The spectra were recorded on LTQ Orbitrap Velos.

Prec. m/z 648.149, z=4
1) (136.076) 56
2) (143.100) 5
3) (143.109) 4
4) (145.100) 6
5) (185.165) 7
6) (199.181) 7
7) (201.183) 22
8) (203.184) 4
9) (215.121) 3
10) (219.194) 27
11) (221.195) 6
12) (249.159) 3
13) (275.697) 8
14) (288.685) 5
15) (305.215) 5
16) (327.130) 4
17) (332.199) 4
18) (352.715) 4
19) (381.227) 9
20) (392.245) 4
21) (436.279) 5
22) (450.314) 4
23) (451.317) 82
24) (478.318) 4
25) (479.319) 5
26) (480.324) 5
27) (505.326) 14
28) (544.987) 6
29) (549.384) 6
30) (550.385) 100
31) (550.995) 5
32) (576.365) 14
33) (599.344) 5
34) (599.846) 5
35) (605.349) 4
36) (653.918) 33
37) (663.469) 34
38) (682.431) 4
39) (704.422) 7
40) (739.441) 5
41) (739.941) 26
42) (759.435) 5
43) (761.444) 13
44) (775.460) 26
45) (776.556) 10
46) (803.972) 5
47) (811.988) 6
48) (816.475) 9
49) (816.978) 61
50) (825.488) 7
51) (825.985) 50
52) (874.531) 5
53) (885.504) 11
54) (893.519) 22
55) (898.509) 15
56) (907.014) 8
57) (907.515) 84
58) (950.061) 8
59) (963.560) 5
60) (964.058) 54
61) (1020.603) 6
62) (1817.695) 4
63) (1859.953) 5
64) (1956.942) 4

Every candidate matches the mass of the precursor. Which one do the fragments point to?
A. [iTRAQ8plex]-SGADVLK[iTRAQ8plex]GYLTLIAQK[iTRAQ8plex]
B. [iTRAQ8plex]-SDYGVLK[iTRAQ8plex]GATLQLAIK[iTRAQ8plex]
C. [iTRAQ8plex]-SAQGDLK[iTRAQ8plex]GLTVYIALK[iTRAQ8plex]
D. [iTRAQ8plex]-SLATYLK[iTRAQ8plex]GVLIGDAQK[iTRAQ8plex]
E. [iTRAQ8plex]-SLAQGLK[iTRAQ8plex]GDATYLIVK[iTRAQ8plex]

E, peptide [iTRAQ8plex]-SLAQGLK[iTRAQ8plex]GDATYLIVK[iTRAQ8plex]. How many b and y ions does each candidate match? 2 for A, 2 for B, 3 for C, 4 for D and 19 for E.

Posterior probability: 99%
Matched peaks: [(451.317, "y(1)"), (550.385, "y(2)"), (275.697, "y(2)²⁺"), (663.469, "y(3)"), (776.556, "y(4)"), (392.245, "b(1)"), (505.326, "b(2)"), (576.365, "b(3)"), (704.422, "b(4)"), (761.444, "b(5)"), (874.531, "b(6)"), (653.918, "b(7)²⁺"), (682.431, "b(8)²⁺"), (739.941, "b(9)²⁺"), (775.460, "b(10)²⁺"), (825.985, "b(11)²⁺"), (907.515, "b(12)²⁺"), (964.058, "b(13)²⁺"), (1020.603, "b(14)²⁺"), (605.349, "y(8)-NH3²⁺"), (816.978, "b(11)-H2O²⁺"), (898.509, "b(12)-H2O²⁺"), (136.076, "Y immonium"), (305.215, "intact tag")]